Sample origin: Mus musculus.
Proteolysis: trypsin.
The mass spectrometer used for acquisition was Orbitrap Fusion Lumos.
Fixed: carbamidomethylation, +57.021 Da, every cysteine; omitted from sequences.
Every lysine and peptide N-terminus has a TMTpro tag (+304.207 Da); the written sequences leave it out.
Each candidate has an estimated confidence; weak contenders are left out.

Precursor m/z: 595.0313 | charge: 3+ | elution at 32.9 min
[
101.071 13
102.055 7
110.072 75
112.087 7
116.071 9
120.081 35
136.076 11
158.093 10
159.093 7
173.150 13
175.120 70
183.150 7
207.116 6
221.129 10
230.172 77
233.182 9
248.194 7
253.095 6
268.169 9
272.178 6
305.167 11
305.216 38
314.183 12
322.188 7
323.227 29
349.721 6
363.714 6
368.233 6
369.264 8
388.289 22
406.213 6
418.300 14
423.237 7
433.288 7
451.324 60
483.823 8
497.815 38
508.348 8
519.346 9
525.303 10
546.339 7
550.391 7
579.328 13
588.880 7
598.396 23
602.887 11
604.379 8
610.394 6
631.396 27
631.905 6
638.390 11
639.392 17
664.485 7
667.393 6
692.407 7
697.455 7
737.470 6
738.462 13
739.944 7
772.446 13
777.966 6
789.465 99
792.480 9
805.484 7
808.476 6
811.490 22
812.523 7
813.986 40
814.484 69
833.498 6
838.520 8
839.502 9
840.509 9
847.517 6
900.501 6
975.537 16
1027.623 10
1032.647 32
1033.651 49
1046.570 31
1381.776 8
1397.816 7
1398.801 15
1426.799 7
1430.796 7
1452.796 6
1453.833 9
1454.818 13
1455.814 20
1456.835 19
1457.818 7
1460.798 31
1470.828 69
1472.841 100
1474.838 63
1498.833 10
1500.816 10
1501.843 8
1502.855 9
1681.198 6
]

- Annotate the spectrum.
  175.120 (y1) | 322.188 (y2) | 423.237 (y3) | 579.328 (y5) | 692.407 (y6) | 789.465 (y7) | 975.537 (y9) | 1046.570 (y10) | 369.264 (b1^2+) | 433.288 (b3^2+) | 497.815 (b4^2+) | 546.339 (b5^2+) | 602.887 (b6^2+) | 631.396 (b7^2+) | 158.093 (y1-NH3) | 305.167 (y2-NH3) | 406.213 (y3-NH3) | 772.446 (y7-NH3) | 900.501 (y8-H2O) | 268.169 (internal PLG) | 102.055 (imm. E) | 112.087 (imm. R-NH3) | 120.081 (imm. F) | 305.216 (whole tag)

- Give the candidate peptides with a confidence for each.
  KAGEPLGVTFR, high, 99%

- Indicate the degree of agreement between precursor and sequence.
  Expected m/z 595.0289; deviation +4.0 ppm.